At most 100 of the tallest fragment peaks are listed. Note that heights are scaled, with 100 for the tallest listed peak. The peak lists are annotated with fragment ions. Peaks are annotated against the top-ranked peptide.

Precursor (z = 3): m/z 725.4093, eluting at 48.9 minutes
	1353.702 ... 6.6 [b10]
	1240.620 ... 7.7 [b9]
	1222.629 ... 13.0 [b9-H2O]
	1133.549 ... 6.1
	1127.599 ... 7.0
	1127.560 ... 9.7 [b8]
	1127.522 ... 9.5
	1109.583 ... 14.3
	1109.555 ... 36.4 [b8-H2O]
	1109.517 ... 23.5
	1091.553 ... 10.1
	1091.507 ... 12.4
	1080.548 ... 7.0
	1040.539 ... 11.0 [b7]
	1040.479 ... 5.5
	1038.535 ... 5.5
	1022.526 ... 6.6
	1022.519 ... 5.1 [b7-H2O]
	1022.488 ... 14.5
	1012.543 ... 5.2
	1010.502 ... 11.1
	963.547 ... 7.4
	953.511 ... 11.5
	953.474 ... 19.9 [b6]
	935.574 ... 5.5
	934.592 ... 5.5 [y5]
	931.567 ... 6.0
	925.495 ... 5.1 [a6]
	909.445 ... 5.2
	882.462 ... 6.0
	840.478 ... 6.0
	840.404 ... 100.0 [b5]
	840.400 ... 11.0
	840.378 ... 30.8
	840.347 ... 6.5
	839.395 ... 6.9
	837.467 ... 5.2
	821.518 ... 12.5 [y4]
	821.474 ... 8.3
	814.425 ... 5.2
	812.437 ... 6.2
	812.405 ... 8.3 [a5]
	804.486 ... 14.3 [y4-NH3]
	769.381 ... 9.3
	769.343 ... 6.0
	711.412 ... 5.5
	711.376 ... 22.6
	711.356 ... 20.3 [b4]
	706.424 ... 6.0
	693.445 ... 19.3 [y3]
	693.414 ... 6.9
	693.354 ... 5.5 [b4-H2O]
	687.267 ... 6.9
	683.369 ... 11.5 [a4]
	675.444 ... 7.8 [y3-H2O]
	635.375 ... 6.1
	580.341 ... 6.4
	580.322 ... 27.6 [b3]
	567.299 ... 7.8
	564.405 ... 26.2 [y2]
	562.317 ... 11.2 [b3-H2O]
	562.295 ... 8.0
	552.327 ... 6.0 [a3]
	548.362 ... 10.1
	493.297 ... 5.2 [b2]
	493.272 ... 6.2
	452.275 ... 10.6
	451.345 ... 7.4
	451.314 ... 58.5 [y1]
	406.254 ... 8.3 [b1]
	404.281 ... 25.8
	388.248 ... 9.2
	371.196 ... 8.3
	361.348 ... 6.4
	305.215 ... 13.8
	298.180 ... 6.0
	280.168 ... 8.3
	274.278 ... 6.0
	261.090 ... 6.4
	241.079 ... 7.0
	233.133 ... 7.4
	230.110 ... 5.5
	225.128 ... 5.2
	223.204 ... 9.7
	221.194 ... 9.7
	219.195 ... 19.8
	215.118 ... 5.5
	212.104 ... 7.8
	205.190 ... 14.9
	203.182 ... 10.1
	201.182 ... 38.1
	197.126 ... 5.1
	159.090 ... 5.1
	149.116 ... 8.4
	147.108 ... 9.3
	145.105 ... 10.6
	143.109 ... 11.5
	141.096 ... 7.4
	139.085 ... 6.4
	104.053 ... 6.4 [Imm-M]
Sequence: [+304.2054]-TSSMEISSILQELK[+304.2054] 99%
Modified residues: an iTRAQ 8-plex tag on the N-terminus and an iTRAQ 8-plex tag on K14
Chemical formula: C80[13C]14H164N22[15N]2O31S
Theoretical neutral mass: 2173.2125 Da
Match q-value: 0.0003
From protein: FHA domain-containing protein (CEP170, A0ABI7WYP7)
Position in protein: 1534-1547
Order taken from the database: none

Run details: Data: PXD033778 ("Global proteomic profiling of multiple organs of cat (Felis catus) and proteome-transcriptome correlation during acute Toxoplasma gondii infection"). The analysed material came from Felis catus. The sample: time: 7 days post-infection. For digestion, trypsin was used. The peptides were measured on TripleTOF 5600.